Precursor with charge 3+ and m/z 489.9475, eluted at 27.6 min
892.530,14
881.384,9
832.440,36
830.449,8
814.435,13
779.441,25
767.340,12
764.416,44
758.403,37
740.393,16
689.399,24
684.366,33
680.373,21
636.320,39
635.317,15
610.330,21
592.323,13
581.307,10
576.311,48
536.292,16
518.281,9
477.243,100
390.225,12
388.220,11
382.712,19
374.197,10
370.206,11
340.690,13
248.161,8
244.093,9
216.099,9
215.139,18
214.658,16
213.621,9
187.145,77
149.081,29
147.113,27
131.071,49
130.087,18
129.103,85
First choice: KSVHEVVLVGGSTR
Confidence in the match: probable, 90%
PTMs: none
Chemical formula: C63H110N20O20
Calculated mass: 1466.8205 Da
Matched intensity: 27%
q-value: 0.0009
From protein: Heat shock 70 kDa protein (P11144)
Organism: Plasmodium falciparum
Precursor neutral mass: 1466.821 Da
Annotation:
477.243  y5
576.311  y6
689.399  y7
581.307  b5
680.373  b6
340.690  b6^2
779.441  b7
390.225  b7^2
892.530  b8

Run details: This one is from Plasmodium falciparum 3D7. Proteins were proteolysed with trypsin. The mass spectrometer used was Q Exactive HF-X, with HCD as the fragmentation method.